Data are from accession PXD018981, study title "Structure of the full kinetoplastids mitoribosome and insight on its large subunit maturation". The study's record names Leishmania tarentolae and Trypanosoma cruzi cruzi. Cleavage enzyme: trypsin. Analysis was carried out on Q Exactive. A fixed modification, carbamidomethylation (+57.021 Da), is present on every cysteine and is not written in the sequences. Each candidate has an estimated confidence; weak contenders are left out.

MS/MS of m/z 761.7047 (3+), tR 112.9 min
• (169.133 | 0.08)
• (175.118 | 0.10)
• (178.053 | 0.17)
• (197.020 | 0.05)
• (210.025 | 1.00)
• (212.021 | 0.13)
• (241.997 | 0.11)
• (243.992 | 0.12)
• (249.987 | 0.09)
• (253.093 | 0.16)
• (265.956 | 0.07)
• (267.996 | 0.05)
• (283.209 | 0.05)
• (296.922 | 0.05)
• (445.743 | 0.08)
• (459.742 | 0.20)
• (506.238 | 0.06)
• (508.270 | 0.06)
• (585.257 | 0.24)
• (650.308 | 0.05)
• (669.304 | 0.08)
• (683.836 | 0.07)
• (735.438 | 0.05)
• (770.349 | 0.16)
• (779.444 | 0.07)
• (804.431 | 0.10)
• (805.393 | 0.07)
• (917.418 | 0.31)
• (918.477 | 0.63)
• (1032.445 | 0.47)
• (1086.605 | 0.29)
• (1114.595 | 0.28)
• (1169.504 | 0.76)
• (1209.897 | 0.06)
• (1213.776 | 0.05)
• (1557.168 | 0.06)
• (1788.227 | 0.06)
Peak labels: y1 +R = 175.118, y4 +AME = 506.238, y5 +Y = 669.304, y6 +T = 770.349, y7 +F = 917.418, y8 +D = 1032.445, y9 +H = 1169.504, y9++ = 585.257, b7 = 804.431, b8 +N = 918.477, b8++ = 459.742, b9++ +P = 508.270, b10 +V = 1114.595, b12++ +HD = 683.836, a10 = 1086.605, HD internal = 253.093
Likeliest peptide: ITTRGQFNPVHDFTYAMER, firm
Mass error: +0.9 ppm | Share of listed intensity explained: 61% | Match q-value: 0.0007 | Source protein: Mitochondrial SSU ribosomal protein (ECC02_002768, A0A7J6YC73) | Organism: Trypanosoma cruzi | Precursor neutral mass: 2282.092 Da | Termini: one end was not made by the enzyme | Residues the ladder does not order: I1-F7, A16-E18